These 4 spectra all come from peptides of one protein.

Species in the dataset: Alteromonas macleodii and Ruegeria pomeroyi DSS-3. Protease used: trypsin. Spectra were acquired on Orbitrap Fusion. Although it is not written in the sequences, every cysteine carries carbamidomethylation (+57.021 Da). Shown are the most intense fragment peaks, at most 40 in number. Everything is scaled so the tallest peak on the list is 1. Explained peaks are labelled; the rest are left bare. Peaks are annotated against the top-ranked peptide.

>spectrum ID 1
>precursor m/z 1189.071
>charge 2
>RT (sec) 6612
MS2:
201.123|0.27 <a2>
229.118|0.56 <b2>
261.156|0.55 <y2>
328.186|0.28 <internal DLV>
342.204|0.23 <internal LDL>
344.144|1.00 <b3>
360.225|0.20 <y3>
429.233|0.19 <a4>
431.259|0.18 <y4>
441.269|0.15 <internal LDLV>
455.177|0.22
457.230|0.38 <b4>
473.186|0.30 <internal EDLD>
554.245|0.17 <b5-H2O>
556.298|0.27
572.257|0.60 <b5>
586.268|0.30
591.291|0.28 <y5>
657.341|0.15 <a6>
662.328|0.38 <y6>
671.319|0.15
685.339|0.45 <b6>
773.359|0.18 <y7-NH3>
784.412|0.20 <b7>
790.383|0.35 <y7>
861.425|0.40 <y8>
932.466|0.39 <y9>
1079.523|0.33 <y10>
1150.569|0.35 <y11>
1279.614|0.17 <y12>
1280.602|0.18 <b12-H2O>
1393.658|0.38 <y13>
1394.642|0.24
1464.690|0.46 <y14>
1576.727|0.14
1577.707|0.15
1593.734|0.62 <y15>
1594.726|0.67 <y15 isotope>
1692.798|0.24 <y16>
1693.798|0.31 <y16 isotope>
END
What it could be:
* VEDLDLVEANEAFAAQACAVNK (prob. 0.99)

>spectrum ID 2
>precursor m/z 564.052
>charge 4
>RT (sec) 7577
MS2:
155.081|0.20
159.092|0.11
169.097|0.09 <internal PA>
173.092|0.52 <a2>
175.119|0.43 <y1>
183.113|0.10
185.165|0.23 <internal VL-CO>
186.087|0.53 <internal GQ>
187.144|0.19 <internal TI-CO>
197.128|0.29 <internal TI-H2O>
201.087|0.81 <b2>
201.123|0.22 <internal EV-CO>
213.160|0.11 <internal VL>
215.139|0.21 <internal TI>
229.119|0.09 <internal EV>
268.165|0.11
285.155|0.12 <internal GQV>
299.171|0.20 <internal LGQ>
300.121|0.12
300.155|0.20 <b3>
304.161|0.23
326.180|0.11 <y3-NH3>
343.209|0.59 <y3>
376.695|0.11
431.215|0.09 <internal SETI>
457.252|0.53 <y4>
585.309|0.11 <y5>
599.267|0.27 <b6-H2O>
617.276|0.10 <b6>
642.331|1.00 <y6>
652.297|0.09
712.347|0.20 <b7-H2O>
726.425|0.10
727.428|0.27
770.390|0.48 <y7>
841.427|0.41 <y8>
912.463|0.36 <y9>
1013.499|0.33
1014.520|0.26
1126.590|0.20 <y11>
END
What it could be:
* AEVSETILGQVLTAAQGQNPAR (prob. 0.99)

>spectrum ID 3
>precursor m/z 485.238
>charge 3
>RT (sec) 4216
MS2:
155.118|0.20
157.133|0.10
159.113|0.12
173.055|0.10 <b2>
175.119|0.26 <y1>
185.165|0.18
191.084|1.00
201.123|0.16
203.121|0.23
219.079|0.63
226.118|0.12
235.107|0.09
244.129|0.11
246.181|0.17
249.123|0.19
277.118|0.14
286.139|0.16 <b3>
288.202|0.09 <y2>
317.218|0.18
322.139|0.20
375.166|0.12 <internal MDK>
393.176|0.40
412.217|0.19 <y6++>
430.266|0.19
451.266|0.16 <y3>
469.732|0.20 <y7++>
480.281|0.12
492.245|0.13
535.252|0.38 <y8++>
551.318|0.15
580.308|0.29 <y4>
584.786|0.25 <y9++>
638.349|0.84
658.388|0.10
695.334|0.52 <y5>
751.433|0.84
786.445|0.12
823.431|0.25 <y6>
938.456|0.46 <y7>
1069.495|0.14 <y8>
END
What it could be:
* GDIVMDKDEYIR (prob. 0.99)
Likely also present: SMISAYAVK, charge 2, m/z 485.26; its peaks: 219.079 b2, 246.181 y2, 317.218 y3, 480.281 y4, 551.318 y5, 638.349 y6, 751.433 y7

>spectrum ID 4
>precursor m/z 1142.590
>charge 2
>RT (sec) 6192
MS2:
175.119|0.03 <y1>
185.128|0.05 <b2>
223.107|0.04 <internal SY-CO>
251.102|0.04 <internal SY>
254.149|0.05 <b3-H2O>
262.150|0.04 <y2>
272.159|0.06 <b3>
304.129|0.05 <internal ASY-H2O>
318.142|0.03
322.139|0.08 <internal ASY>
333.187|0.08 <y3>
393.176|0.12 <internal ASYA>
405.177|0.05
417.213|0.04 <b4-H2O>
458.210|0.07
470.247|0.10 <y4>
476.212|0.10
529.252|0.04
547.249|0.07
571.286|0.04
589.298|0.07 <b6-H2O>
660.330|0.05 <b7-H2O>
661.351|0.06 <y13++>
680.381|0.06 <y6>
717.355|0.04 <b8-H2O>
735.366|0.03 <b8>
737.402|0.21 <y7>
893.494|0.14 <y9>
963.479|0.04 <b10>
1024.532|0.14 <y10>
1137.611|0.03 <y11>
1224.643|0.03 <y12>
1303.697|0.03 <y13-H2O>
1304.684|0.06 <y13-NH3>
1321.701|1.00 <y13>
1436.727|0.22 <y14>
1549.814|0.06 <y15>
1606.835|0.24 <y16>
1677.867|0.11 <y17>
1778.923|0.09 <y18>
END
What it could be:
* IASYATAGLDPSIMGVGPIHASR (prob. 0.99)

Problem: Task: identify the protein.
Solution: Acetyl-CoA acetyltransferase (phbA, Q5LXA8, Ruegeria pomeroyi).

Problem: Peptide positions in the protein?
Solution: AEVSETILGQVLTAAQGQNPAR (46-67), GDIVMDKDEYIR (208-219), IASYATAGLDPSIMGVGPIHASR (274-296), VEDLDLVEANEAFAAQACAVNK (306-327).

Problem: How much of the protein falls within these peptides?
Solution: The protein has 391 residues and they cover 79 of them (20%).